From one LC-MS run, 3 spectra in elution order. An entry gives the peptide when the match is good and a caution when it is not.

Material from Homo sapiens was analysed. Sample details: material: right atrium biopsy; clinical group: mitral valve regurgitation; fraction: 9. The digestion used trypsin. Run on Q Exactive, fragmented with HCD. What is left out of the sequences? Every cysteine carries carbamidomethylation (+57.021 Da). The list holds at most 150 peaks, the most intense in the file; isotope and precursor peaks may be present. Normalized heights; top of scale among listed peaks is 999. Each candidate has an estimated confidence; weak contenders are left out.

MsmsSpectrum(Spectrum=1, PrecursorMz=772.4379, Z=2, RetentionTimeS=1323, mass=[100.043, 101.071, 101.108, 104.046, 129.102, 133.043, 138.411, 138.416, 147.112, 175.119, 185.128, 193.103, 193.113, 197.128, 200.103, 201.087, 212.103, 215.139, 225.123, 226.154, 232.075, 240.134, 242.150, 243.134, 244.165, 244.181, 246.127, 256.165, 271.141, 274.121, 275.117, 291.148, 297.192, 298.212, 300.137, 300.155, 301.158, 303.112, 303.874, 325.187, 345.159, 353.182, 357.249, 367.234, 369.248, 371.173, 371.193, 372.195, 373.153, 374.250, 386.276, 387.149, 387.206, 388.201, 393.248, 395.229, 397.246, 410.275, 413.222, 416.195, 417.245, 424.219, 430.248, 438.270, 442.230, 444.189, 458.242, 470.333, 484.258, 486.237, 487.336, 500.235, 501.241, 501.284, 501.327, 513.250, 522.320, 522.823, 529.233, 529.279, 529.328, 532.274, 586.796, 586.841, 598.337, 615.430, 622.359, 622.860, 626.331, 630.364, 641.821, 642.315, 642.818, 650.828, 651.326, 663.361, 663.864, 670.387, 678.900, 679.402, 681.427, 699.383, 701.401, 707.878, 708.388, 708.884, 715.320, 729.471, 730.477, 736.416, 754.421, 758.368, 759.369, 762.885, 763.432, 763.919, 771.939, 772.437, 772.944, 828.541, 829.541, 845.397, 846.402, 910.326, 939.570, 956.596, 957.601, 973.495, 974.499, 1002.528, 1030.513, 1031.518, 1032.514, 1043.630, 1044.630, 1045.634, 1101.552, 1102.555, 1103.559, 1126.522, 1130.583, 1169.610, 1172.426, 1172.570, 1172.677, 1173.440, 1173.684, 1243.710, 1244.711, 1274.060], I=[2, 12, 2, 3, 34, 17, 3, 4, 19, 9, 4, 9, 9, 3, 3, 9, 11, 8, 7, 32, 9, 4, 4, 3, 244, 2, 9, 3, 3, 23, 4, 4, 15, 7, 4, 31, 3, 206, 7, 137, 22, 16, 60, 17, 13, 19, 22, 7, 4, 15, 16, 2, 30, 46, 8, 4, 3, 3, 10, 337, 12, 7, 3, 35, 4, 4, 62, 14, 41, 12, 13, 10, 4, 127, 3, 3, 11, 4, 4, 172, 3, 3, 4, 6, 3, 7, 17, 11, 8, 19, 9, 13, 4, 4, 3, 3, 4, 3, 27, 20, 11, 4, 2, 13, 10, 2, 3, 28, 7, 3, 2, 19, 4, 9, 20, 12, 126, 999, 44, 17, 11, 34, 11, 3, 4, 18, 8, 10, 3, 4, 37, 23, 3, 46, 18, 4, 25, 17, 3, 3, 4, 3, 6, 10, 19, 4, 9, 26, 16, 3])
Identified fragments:
imm(Q) 101.071
imm(K) 101.108
y1-H2O 129.102
y1 147.112
b3 300.155
b3 isotope 301.158
b4-H2O 353.182
b4 371.193
b4 isotope 372.195
y3 374.250
y4 487.336
b5 500.235
b5 isotope 501.241
y9++ 522.320
y9++ isotope 522.823
y10++ 586.841
y5 615.430
y11++ 622.359
y11++ isotope 622.860
b12++ 663.361
b12++ isotope 663.864
y12-NH3++ 670.387
y12++ 678.900
y12++ isotope 679.402
b7 715.320
y6 729.471
y6 isotope 730.477
y13++ 736.416
y7 828.541
y7 isotope 829.541
y8-NH3 939.570
y8 956.596
y8 isotope 957.601
y9 1043.630
y9 isotope 1044.630
y9 2nd isotope 1045.634
b11 1169.610
y10 1172.677
y10 isotope 1173.684
y11 1243.710
y11 isotope 1244.711
Top candidate: ADIAESQVNKLRAK isolated at M+1 [highly likely, 90%]

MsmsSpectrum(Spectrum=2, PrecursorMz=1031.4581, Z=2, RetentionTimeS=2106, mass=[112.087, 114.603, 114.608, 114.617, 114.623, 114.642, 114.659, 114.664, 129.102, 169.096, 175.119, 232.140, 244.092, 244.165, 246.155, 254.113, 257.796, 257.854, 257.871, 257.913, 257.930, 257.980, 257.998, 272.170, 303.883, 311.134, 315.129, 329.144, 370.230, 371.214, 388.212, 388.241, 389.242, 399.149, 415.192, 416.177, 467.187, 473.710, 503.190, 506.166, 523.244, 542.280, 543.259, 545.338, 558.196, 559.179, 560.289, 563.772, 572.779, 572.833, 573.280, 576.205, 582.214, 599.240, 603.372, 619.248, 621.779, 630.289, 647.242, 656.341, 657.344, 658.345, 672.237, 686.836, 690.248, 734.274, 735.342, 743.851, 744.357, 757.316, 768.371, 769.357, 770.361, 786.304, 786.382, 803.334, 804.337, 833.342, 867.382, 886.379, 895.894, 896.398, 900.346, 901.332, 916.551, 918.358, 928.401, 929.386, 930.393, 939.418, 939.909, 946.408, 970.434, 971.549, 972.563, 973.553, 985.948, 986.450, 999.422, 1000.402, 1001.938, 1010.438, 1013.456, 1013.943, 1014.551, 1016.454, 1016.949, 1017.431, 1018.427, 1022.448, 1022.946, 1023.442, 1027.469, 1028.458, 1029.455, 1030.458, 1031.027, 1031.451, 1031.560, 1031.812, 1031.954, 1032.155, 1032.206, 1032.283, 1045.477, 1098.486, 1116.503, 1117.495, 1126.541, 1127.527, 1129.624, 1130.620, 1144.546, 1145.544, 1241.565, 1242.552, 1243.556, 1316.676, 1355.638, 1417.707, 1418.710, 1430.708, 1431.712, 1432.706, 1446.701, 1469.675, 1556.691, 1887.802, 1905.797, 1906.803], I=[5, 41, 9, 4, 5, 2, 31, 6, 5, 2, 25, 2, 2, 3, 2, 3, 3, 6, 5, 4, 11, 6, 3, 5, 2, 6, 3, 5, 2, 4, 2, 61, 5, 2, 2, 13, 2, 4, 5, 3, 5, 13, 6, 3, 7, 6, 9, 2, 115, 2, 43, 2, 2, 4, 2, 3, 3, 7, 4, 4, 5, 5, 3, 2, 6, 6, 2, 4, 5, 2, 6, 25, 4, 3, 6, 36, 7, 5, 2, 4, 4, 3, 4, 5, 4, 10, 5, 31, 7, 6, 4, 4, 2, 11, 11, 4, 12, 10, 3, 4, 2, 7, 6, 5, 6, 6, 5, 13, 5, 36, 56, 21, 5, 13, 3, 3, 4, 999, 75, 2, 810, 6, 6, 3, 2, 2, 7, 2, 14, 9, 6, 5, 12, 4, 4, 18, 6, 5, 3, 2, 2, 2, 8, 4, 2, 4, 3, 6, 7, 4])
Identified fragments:
imm(R-NH3) 112.087
a2 129.102
y1 175.119
b3-H2O 254.113
b4-H2O 311.134
b4 329.144
y3-H2O 370.230
y3-NH3 371.214
y3 388.241
y3 isotope 389.242
int PEGD 399.149
b5 416.177
int CNID 503.190
y9++ 523.244
y5-H2O 542.280
y5-NH3 543.259
b6-H2O 558.196
y5 560.289
y10-H2O++ 563.772
y10++ 572.779
y10++ isotope 573.280
b6 576.205
y11-NH3++ 621.779
y11++ 630.289
b7-H2O 672.237
y12++ 686.836
b7 690.248
y13-NH3++ 735.342
y13++ 743.851
y13++ isotope 744.357
y7-H2O 768.371
y7-NH3 769.357
y7-NH3 isotope 770.361
b8-NH3 786.304
y7 786.382
b8 803.334
b8 isotope 804.337
y15++ 867.382
y16++ 895.894
y16++ isotope 896.398
b9-H2O 900.346
b9-NH3 901.332
b9 918.358
y8-H2O 928.401
y8-NH3 929.386
y8-NH3 isotope 930.393
y8 946.408
b10-H2O 999.422
b10-NH3 1000.402
b10 1017.431
b10 isotope 1018.427
precursor-H2O++ 1022.448
precursor-NH3++ 1022.946
precursor-NH3++ isotope 1023.442
y9-H2O 1027.469
y9-NH3 1028.458
y9-NH3 isotope 1029.455
y9-NH3 2nd isotope 1030.458
precursor++ 1031.451
precursor++ isotope 1031.954
y9 1045.477
b11-H2O 1098.486
b11 1116.503
y10-H2O 1126.541
y10-NH3 1127.527
y10 1144.546
y10 isotope 1145.544
y11-H2O 1241.565
y11-NH3 1242.552
y11-NH3 isotope 1243.556
y12-NH3 1355.638
y13-NH3 1469.675
b18 1887.802
y17 1905.797
y17 isotope 1906.803
Top candidate: GVS(fo)GSCNIDVVCPEGDGRR [about even, 50%] or (fo)-GVSGSCNIDVVCPEGDGRR [less likely, 15%] or other [less likely, 35%]
Same sequence; the site is what is uncertain.

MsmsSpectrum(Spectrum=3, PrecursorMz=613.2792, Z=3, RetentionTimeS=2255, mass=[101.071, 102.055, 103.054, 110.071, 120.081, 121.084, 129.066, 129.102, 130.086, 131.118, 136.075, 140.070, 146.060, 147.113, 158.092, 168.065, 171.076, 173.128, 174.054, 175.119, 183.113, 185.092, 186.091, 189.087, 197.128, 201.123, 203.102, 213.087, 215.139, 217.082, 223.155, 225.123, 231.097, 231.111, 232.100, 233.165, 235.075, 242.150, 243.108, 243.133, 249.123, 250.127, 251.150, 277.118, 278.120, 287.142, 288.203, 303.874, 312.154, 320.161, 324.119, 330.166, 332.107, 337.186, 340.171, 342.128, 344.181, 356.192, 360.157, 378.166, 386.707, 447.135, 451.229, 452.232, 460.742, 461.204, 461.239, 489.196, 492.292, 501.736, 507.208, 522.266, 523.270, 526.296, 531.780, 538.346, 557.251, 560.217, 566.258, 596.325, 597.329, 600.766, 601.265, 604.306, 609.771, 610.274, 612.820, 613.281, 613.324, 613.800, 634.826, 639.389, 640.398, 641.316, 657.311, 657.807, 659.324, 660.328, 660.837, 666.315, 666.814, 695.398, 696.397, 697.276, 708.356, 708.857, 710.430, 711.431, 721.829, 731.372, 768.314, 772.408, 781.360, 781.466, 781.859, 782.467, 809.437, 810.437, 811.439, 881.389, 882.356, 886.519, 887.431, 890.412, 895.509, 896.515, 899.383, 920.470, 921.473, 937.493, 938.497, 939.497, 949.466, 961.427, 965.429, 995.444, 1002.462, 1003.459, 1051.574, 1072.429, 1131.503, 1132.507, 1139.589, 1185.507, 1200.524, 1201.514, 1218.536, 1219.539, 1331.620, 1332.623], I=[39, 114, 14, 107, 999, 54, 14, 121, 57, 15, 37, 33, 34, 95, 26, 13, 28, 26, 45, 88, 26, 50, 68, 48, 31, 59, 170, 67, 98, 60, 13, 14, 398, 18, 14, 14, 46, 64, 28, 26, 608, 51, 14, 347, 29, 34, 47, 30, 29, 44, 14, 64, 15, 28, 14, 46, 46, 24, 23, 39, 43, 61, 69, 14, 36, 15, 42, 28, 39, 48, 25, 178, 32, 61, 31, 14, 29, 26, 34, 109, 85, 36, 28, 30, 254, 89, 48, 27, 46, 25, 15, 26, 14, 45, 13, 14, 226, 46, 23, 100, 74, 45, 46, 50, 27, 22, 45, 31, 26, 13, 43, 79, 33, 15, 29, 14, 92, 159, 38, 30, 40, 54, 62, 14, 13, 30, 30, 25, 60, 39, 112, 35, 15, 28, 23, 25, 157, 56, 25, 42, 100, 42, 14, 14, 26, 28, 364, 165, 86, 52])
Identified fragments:
imm(E) 102.055
imm(H) 110.071
imm(F) 120.081
imm(F) isotope 121.084
y1-H2O 129.102
y1-NH3 130.086
y1 147.113
int IS-CO 173.128
int IS-H2O 183.113
int SE-CO 189.087
int IS 201.123
int ET-CO 203.102
int ET-H2O 213.087
int EI-CO 215.139
int SE 217.082
int IH-CO 223.155
int EI-H2O 225.123
int ET 231.097
int ET isotope 232.100
int EI 243.133
a2 249.123
a2 isotope 250.127
int IH 251.150
b2 277.118
b2 isotope 278.120
y2-NH3 320.161
y5++ 330.166
int SED 332.107
y2 337.186
int TEI 344.181
b3-H2O 360.157
b3 378.166
y6++ 386.707
int SEDD 447.135
y3 451.229
y3 isotope 452.232
b4-H2O 489.196
y8++ 501.736
b4 507.208
y4 522.266
y4 isotope 523.270
y9-H2O++ 557.251
y9++ 566.258
y10-H2O++ 600.766
y10-H2O++ isotope 601.265
y10++ 609.771
y10++ isotope 610.274
precursor+++ 613.281
y11-H2O++ 657.311
y11-NH3++ 657.807
y5 659.324
y5 isotope 660.328
y11++ 666.315
y11++ isotope 666.814
y12-H2O++ 721.829
y6 772.408
y13++ 781.360
y13++ isotope 781.859
y7 887.431
y8 1002.462
y8 isotope 1003.459
y9 1131.503
y9 isotope 1132.507
y10-H2O 1200.524
y10-NH3 1201.514
y10 1218.536
y10 isotope 1219.539
y11 1331.620
y11 isotope 1332.623
Top candidate: FETEISEDDIHANW(kyn)K [highly likely, 90%]